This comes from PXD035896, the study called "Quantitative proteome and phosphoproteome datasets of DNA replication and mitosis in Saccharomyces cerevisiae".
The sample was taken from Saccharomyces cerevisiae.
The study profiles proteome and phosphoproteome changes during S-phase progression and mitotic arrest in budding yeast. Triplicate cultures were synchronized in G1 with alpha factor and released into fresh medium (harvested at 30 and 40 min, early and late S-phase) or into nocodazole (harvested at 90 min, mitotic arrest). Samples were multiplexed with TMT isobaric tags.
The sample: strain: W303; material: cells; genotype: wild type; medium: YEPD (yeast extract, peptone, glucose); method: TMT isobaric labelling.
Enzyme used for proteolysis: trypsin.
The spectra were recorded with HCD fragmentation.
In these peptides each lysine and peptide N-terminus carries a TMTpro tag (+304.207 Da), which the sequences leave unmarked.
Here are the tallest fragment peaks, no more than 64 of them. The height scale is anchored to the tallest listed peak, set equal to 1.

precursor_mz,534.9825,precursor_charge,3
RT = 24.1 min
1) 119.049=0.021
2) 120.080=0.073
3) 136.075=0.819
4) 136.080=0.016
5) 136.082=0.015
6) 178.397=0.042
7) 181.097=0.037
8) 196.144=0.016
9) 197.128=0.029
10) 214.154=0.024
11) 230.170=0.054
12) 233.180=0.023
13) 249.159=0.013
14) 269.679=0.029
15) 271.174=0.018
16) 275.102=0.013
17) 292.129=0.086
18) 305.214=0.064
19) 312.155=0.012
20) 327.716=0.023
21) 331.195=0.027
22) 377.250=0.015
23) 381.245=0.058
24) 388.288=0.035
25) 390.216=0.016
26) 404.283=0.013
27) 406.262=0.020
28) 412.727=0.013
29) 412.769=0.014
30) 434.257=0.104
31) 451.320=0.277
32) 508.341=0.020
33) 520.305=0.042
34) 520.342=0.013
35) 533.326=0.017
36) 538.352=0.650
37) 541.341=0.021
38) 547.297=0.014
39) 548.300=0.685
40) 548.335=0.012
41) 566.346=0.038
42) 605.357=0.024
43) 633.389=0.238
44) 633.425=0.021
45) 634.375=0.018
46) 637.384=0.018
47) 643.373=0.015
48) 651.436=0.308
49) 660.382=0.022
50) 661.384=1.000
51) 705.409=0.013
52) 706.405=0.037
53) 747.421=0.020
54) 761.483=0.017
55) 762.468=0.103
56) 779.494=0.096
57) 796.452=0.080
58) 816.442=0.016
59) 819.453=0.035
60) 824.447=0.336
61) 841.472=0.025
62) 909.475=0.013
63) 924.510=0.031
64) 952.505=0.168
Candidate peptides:
1. ENLYQLSK (99%)
Molecular formula: C60[13C]14H121N13[15N]4O21
Explained intensity: 85%
Bond coverage: 7 of 7
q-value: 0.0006
Protein: Ribosome assembly factor MRT4 (MRT4, P33201)
Location: 87-94
Organism: Saccharomyces cerevisiae
Fragment ions:
1) 119.049=0.021 n/a
2) 120.080=0.073 n/a
3) 136.075=0.819 imm. Y
4) 136.080=0.016 n/a
5) 136.082=0.015 n/a
6) 178.397=0.042 n/a
7) 181.097=0.037 n/a
8) 196.144=0.016 n/a
9) 197.128=0.029 n/a
10) 214.154=0.024 n/a
11) 230.170=0.054 n/a
12) 233.180=0.023 n/a
13) 249.159=0.013 n/a
14) 269.679=0.029 y2++
15) 271.174=0.018 n/a
16) 275.102=0.013 n/a
17) 292.129=0.086 internal-YQ
18) 305.214=0.064 whole tag
19) 312.155=0.012 n/a
20) 327.716=0.023 n/a
21) 331.195=0.027 n/a
22) 377.250=0.015 n/a
23) 381.245=0.058 y4-H2O++
24) 388.288=0.035 n/a
25) 390.216=0.016 n/a
26) 404.283=0.013 n/a
27) 406.262=0.020 a1
28) 412.727=0.013 n/a
29) 412.769=0.014 n/a
30) 434.257=0.104 b1
31) 451.320=0.277 y1
32) 508.341=0.020 n/a
33) 520.305=0.042 a2
34) 520.342=0.013 y2-H2O
35) 533.326=0.017 n/a
36) 538.352=0.650 y2
37) 541.341=0.021 n/a
38) 547.297=0.014 n/a
39) 548.300=0.685 b2
40) 548.335=0.012 n/a
41) 566.346=0.038 n/a
42) 605.357=0.024 n/a
43) 633.389=0.238 a3
44) 633.425=0.021 y3-H2O
45) 634.375=0.018 n/a
46) 637.384=0.018 n/a
47) 643.373=0.015 b3-H2O
48) 651.436=0.308 y3
49) 660.382=0.022 n/a
50) 661.384=1.000 b3
51) 705.409=0.013 n/a
52) 706.405=0.037 n/a
53) 747.421=0.020 n/a
54) 761.483=0.017 y4-H2O
55) 762.468=0.103 y4-NH3
56) 779.494=0.096 y4
57) 796.452=0.080 a4
58) 816.442=0.016 n/a
59) 819.453=0.035 n/a
60) 824.447=0.336 b4
61) 841.472=0.025 n/a
62) 909.475=0.013 n/a
63) 924.510=0.031 a5
64) 952.505=0.168 b5